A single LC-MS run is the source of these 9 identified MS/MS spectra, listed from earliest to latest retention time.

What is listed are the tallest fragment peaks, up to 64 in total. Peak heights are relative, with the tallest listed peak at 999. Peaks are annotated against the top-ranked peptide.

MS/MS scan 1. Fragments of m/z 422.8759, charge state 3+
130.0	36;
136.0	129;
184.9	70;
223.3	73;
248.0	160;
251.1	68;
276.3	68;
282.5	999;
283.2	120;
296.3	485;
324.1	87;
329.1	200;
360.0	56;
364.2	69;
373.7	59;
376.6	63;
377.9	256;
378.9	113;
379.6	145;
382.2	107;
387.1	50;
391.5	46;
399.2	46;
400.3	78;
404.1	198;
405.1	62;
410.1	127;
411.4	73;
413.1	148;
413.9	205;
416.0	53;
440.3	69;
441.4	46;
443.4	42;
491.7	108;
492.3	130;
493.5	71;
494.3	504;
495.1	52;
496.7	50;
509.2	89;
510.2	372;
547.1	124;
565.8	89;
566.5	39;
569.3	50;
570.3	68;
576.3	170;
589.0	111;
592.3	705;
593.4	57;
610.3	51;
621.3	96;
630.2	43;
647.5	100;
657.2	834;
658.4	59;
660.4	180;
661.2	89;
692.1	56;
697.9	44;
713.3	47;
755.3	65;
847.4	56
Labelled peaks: y(2) +TK (248.0), y(4) +MD (494.3), y(5) +Y (657.2), y(5) 2+ (329.1), y(10) 2+ (569.3), b(4) (400.3), b(6) +PI (610.3), b(7) 2+ +Y (387.1), b(9) 2+ +MD (510.2), y(1)-NH3 (130.0), b(4)-H2O (382.2), b(6)-H2O (592.3), immonium Y (136.0), b(6)-H2O 13C (593.4), y(5) 13C (658.4)
Hits:
- EGRGPIYMDTK: 99%
Monoisotopic mass: 1265.6074 Da
Error: -1.2 ppm
Explained intensity: 37%
Backbone bonds with an ion: 5 of 10
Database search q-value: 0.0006
Source protein: Adenylyl-sulfate reductase subunit alpha (aprA, A0ABQ0E4A1)

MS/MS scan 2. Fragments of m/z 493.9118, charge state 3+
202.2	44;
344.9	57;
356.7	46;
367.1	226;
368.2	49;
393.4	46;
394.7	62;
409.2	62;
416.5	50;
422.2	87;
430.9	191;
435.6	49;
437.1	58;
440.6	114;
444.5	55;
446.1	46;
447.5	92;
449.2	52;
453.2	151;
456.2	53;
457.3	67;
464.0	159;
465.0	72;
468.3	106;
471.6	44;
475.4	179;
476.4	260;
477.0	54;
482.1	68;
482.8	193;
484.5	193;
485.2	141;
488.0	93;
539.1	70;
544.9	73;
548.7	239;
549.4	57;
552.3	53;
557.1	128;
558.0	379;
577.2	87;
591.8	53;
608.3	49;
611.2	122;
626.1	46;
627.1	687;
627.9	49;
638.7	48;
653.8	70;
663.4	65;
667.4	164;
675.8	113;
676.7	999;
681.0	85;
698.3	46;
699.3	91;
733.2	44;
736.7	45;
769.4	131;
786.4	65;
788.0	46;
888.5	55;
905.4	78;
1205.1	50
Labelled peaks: y(3) +YGK (367.1), y(8) (905.4), y(8) 2+ (453.2), y(11) 2+ +AYL (627.1), y(12) 2+ +V (676.7), b(6) 2+ (356.7), b(10)-NH3 2+ or b(10)-H2O 2+ (548.7), b(12) 2+ or y(12)-H2O 2+ (667.4), prec-H2O 3+ (488.0), y(3) 13C (368.2)
Hits:
- KVAYLHDNGDYGK: 99%
Monoisotopic mass: 1478.7154 Da
Error: -1.2 ppm
Explained intensity: 36%
Backbone bonds with an ion: 5 of 12
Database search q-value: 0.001
Source protein: Branched-chain amino acid ABC transporter substrate-binding protein (Defa_08580, A0ABQ0E7C3)

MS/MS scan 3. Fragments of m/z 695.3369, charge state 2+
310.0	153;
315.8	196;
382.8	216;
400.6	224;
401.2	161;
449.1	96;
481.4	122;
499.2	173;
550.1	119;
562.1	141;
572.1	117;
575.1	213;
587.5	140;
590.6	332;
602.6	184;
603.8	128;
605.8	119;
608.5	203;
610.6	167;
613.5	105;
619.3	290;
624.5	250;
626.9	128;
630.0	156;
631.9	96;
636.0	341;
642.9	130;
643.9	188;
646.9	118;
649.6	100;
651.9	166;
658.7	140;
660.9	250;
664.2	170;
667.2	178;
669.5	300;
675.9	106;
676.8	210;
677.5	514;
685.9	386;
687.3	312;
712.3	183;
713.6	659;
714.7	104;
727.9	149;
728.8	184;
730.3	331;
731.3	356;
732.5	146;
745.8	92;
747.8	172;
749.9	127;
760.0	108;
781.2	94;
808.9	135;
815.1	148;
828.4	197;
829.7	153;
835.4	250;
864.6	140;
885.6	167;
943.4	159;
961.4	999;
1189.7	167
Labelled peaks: y(8) (864.6), y(9) +P (961.4), y(9) 2+ (481.4), y(11) +DI (1189.7), y(9)-H2O (943.4), a(4) (401.2), prec-H2O 2+ (685.9), prec-NH3 2+ (687.3)
Hits:
- EADIPTMTANAQK: 98%
Monoisotopic mass: 1388.6606 Da
Error: -1.0 ppm
Explained intensity: 19%
Backbone bonds with an ion: 3 of 12
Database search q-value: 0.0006
Source protein: Iron-containing alcohol dehydrogenase (Defa_02480, A0ABQ0E565)

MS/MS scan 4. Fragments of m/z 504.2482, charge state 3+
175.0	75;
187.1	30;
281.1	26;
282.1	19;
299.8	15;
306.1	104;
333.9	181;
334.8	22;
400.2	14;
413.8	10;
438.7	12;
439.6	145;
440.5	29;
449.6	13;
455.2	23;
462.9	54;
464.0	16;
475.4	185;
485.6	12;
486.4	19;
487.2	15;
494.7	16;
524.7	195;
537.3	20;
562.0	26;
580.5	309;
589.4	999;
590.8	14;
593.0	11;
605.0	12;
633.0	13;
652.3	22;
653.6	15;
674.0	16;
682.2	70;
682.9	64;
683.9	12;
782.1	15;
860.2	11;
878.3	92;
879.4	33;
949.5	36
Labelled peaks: y(5) (537.3), y(6) +D (652.3), y(8) +PE (878.3), y(8) 2+ (439.6), y(9) +A (949.5), y(9) 2+ (475.4), y(10) 2+ +V (524.7), y(11) 2+ +E (589.4), y(12) 2+ +W (682.2), y(12) 3+ (455.2), b(2) +FW (333.9), b(3) +E (462.9), b(4) +V (562.0), y(11)-H2O 2+ (580.5), a(2) (306.1), b(3) 13C (464.0), y(8) 13C (879.4)
Hits:
- FWEVAPEDHPGVK: 99%
Monoisotopic mass: 1509.7252 Da
Error: -1.6 ppm
Explained intensity: 83%
Backbone bonds with an ion: 7 of 12
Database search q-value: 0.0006
Source protein: Sulfate adenylyltransferase (sat, A0ABQ0EAQ0)

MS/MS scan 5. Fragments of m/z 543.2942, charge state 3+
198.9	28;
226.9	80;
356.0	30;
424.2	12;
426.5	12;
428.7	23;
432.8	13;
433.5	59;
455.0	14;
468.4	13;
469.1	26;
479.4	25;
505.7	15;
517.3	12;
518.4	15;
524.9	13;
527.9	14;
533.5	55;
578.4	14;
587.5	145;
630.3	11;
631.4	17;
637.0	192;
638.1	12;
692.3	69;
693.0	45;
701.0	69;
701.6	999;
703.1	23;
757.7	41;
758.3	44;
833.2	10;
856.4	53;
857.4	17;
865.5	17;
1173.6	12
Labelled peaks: y(8) (856.4), y(8) 2+ (428.7), y(9) 2+ +T (479.4), y(11) 2+ +TD (587.5), y(12) 2+ +V (637.0), y(13) 2+ +E (701.6), y(14) 2+ +L (758.3), b(2) +LL (226.9), b(3) +E (356.0), a(2) (198.9), y(8) 13C (857.4)
Hits:
- LLEVTDTPAAAYHVK: 99%
Monoisotopic mass: 1626.8617 Da
Error: -0.6 ppm
Explained intensity: 73%
Backbone bonds with an ion: 6 of 14
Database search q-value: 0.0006

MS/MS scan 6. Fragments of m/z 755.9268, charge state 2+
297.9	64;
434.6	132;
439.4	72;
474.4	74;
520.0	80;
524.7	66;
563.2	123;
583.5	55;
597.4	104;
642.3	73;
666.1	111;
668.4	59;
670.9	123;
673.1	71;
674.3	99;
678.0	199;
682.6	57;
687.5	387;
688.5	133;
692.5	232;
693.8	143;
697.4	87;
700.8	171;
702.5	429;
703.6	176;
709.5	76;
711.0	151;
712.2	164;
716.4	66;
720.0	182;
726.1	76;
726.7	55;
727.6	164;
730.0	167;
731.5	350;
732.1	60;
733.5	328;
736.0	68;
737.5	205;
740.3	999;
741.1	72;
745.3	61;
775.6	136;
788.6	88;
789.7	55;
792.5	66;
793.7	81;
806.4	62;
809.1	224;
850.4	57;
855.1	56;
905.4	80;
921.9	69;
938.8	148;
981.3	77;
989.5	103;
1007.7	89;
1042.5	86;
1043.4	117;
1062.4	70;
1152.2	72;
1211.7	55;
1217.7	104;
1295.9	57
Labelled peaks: y(9) (1042.5), y(11) 2+ +IK (642.3), y(12) 2+ +G (670.9), b(6) (583.5), b(8) +PL (793.7), b(10) +VD (1007.7), b(8)-H2O (775.6), b(10)-H2O (989.5), b(12)-H2O (1217.7)
Hits:
- VAGIKNPLVDLDEK: 90%
Monoisotopic mass: 1509.8403 Da
Error: -0.8 ppm
Explained intensity: 10%
Backbone bonds with an ion: 6 of 13
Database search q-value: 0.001
Source protein: HMA domain-containing protein (Defa_03180, A0ABQ0E557)

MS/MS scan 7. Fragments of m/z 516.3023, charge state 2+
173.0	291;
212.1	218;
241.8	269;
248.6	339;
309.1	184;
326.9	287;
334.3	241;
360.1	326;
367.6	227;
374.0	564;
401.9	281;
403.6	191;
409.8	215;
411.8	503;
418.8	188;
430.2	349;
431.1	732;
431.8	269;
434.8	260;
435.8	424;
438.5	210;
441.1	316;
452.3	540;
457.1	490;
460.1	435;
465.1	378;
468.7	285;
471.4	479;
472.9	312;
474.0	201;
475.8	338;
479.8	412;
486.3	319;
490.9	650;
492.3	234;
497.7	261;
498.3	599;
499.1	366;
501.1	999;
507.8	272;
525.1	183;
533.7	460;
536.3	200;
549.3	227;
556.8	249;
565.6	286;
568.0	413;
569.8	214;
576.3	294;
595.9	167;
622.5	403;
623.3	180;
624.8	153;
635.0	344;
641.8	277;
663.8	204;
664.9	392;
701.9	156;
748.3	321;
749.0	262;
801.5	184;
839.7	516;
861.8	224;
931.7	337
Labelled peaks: y(6) (748.3)
Hits:
- VAIQNLFAR: 85%
Monoisotopic mass: 1030.5924 Da
Error: -2.2 ppm
Explained intensity: 2%
Backbone bonds with an ion: 1 of 8
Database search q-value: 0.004
Source protein: Uncharacterized protein (Defa_01710, A0ABQ0E4M2)

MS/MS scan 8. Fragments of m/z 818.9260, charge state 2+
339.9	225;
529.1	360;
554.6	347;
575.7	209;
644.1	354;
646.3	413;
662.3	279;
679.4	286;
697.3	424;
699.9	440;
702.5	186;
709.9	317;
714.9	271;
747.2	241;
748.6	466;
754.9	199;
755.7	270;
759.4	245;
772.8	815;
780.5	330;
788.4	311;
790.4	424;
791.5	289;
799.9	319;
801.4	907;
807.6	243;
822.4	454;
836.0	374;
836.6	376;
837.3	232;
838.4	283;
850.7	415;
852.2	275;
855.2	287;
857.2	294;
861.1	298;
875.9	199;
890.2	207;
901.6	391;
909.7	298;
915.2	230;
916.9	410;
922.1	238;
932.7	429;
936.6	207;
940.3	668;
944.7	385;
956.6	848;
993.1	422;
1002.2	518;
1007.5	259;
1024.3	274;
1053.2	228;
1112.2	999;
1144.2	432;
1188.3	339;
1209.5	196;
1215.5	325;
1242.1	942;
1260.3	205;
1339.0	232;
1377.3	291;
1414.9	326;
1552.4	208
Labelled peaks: y(10) 2+ (554.6), y(11) +T (1209.5), b(5) (529.1), b(6) +D (644.1), b(13) (1377.3), b(12)-H2O (1260.3)
Hits:
- AEQVTDATFESVVLK: 90%
Monoisotopic mass: 1635.8356 Da
Error: +1.1 ppm
Explained intensity: 8%
Backbone bonds with an ion: 4 of 14
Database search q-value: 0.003
Source protein: Thioredoxin (trxA, A0ABQ0E867)

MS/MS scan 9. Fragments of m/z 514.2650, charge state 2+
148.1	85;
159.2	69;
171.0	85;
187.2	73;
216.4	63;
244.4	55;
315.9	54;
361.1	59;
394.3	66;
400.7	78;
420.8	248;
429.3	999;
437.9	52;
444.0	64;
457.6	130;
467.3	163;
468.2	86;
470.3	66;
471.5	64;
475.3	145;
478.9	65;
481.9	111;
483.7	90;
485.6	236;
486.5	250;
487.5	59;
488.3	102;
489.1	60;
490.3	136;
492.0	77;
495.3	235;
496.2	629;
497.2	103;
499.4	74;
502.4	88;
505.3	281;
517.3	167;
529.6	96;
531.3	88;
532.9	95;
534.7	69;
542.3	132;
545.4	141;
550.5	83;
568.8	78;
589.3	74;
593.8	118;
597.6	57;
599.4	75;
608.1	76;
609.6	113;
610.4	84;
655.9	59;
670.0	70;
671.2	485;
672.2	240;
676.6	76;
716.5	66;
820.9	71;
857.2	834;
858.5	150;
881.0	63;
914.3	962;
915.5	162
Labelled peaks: y(4) (542.3), y(5) +E (671.2), y(6) +W (857.2), y(6) 2+ (429.3), y(7) +G (914.3), y(7) 2+ (457.6), b(2) +IG (171.0), prec-H2O 2+ (505.3), immonium W (159.2), y(5) 13C (672.2), y(7) 13C (915.5)
Hits:
- IGWETFFK: 95%
Monoisotopic mass: 1026.5175 Da
Error: -2.0 ppm
Explained intensity: 43%
Backbone bonds with an ion: 4 of 7
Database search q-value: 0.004
Source protein: Dissimilatory-type sulfite reductase subunit beta (dsrB_1, A0ABQ0E8Y1)

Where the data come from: This sample is of Desulfovibrio falkowii origin. Tests whether Desulfovibrio desulfuricans strain G11 fixes CO2 through the reductive glycine pathway. Label-free proteomes of cells grown autotrophically (H2/CO2/sulphate) were compared with cells grown heterotrophically with added acetate (acetate/H2/CO2/sulphate), in biological replicates; only two heterotrophic runs are in this set. Conditions of this sample: strain: G11 (DSM 7057); material: cells; medium: heterotrophic (acetate/H2/CO2/sulphate); time: late exponential phase. Proteins were digested with trypsin. Acquired on LTQ Orbitrap with CID. Fragments were measured at unit resolution, so match them within 0.5 m/z.